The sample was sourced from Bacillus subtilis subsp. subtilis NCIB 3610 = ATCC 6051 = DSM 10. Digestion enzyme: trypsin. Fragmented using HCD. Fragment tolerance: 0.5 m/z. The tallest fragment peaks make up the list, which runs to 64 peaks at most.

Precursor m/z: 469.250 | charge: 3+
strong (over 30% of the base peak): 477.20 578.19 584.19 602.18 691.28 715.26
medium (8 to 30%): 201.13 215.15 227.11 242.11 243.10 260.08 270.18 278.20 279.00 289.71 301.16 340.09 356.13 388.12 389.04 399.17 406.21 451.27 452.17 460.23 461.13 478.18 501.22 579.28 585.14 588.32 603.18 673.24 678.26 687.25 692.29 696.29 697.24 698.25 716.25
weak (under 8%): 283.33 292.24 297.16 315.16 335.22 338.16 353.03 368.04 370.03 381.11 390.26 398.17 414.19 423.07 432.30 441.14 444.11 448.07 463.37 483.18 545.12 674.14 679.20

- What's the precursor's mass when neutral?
  1404.728 Da, where the mass equals 3 times (m/z − 1.00728).

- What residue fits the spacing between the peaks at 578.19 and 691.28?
  Peak-to-peak difference 113.09; matches leucine or isoleucine (L/I), residue mass 113.08.

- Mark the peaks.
  y2 278.20, y3 406.21, y4 477.20, y5 578.19, y5^2 289.71, y6 691.28, b3 315.16, b4 444.11, b6 602.18, b7 715.26, y2-18 260.08, y3-18 388.12, b3-18 297.16, b5-18 483.18, b6-18 584.19, b7-18 697.24, b5 or b10^2 501.22, y4 13C 478.18, y5 13C 579.28, b6-18 13C 585.14, b6 13C 603.18, y6 13C 692.29, b7 13C 716.25

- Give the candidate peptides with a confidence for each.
  KGEEGTLLTAQMK
Match confidence: 0.99

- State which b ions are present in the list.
  b3, b4, b6 and b7.

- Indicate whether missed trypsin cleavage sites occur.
  1, located after K1.

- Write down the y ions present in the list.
  y2, y3, y4, y5 and y6.

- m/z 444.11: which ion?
  m/z: 444.11 | Ion: b4 | Description: the first 4 residues (KGEE), charge 1+